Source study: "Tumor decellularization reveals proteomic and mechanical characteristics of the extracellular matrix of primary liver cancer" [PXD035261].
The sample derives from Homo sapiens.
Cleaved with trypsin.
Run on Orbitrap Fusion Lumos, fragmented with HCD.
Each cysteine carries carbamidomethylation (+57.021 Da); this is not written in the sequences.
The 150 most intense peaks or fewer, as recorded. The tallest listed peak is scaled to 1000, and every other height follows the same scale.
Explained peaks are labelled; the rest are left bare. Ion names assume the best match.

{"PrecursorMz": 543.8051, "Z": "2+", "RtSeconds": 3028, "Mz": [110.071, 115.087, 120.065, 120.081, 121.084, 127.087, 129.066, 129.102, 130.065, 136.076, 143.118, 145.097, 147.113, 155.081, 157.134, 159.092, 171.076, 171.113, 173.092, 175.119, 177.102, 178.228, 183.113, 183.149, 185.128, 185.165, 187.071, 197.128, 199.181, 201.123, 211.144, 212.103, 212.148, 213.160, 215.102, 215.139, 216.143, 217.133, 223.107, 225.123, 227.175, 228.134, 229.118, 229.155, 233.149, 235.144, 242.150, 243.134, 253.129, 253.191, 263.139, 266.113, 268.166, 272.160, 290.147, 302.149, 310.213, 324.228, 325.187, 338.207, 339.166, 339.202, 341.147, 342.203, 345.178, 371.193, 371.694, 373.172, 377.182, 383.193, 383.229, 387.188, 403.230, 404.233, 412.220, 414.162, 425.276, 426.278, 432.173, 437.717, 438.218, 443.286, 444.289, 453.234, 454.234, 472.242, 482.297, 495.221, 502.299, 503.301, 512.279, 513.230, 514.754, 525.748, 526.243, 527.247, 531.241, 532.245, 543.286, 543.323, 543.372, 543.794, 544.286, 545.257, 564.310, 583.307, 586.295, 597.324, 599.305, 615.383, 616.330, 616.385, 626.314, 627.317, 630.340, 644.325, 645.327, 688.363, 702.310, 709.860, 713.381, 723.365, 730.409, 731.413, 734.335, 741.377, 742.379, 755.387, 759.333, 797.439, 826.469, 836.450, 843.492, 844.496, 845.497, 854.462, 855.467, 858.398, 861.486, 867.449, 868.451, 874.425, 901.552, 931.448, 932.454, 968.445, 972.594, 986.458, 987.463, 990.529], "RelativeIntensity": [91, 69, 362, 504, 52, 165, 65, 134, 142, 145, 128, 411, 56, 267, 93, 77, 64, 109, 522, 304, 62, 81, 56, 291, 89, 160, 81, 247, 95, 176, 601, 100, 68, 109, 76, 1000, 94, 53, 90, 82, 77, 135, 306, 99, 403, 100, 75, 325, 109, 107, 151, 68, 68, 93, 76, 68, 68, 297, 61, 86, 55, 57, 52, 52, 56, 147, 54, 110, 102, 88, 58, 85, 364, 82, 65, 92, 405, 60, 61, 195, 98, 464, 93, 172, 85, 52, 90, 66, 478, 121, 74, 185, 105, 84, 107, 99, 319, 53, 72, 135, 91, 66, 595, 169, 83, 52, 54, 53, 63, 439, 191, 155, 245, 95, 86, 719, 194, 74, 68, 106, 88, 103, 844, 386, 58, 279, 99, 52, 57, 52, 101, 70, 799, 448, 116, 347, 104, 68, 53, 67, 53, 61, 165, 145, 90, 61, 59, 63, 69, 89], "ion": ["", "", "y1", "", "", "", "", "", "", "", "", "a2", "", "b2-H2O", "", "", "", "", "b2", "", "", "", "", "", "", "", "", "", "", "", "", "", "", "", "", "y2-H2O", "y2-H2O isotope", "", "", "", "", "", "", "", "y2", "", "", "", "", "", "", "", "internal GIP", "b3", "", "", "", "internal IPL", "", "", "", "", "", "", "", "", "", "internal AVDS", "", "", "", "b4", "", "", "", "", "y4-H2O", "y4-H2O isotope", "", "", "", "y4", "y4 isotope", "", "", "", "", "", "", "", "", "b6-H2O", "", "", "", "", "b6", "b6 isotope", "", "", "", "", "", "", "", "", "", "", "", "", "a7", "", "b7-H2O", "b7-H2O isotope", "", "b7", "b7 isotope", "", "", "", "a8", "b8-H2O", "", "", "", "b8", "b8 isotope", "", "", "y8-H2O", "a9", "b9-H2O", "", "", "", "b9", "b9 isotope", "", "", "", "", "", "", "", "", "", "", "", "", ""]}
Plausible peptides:
#1 TAVDSGIPLLT (0.99)
Molecular formula: C48H83N11O17
Theoretical neutral mass: 1085.5968 Da
Precursor mass error: -1.1 ppm
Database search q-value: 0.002
Source protein: Carbamoyl-phosphate synthase [ammonia], mitochondrial (CPS1, P31327)
Location: 1455-1465
Cleavage: one end was not made by the enzyme